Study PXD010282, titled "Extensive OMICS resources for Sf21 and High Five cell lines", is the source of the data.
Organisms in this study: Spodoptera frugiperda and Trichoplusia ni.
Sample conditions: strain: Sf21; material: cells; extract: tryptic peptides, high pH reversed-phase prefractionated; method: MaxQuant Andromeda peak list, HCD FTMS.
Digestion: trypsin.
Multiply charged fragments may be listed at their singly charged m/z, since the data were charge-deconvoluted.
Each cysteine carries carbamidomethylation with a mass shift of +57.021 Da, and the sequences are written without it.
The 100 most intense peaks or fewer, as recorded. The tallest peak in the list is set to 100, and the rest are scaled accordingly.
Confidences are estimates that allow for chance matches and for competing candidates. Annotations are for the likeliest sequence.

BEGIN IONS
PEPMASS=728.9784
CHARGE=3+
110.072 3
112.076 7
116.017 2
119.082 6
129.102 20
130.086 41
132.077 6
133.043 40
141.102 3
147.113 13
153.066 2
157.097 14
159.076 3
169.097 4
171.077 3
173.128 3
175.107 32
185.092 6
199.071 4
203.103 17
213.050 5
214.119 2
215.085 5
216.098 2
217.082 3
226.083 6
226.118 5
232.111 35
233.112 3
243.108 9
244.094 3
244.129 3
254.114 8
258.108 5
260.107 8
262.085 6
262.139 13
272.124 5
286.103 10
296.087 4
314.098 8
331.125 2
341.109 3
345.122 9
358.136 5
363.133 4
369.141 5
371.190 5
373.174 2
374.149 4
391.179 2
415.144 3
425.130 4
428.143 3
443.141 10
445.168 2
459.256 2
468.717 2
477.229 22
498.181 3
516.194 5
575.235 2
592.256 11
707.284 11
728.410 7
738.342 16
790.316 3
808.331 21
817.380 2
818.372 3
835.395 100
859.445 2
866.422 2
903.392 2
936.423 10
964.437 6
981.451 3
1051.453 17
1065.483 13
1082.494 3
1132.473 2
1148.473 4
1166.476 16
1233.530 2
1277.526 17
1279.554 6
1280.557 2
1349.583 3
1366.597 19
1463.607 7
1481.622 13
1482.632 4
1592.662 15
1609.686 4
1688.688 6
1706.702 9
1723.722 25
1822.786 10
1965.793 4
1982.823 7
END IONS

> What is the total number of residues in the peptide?
19 residues long.

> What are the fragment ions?
y1 +K 147.113 | y2 +D 262.139 | y4 +SQ 477.229 | y5 +D 592.256 | y6 +D 707.284 | y7 +T 808.331 | y8 +K 936.423 | y8^2 468.717 | y9 +D 1051.453 | y10 +D 1166.476 | y11 +L 1279.554 | y12 +S 1366.597 | y13 +D 1481.622 | y14 +Q 1609.686 | y15 +N 1723.722 | y16 +V 1822.786 | y17 +C 1982.823 | b2 +TT 203.103 | b3 +C 363.133 | y1-18 129.102 | y1-17 130.086 | y2-18 244.129 | y3-17 373.174 | y5-17 575.235 | y7-18 790.316 | y10-18 1148.473 | y13-18 1463.607 | y14-17 1592.662 | y15-17 1706.702 | y16-17^2 903.392 | y17-17 1965.793 | b2-18 185.092 | b3-18 345.122 | a2 175.107 | int(TD-18) 199.071 | int(VN) 214.119 | int(SQ) 216.098 | int(TD) 217.082 | int(CV-28) 232.111 | int(NQ) 243.108 | int(QD) 244.094 | int(CV) 260.107 | int(TC) 262.085 | int(QDS) 331.125 | int(NQD) 358.136 | int(CVN) 374.149 | int(NQDS) 445.168 | imm(C(cam)) 133.043 | int(CV-28) iso1 233.112 | y11 iso1 1280.557 | y13 iso1 1482.632

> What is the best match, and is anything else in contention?
TTCVNQDSLDDKTDDSQDK - confident, 99%

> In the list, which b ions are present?
b2 and b3.

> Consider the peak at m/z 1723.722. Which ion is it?
m/z 1723.722 is identified as y15, representing the last 15 residues (NQDSLDDKTDDSQDK), charge 1+.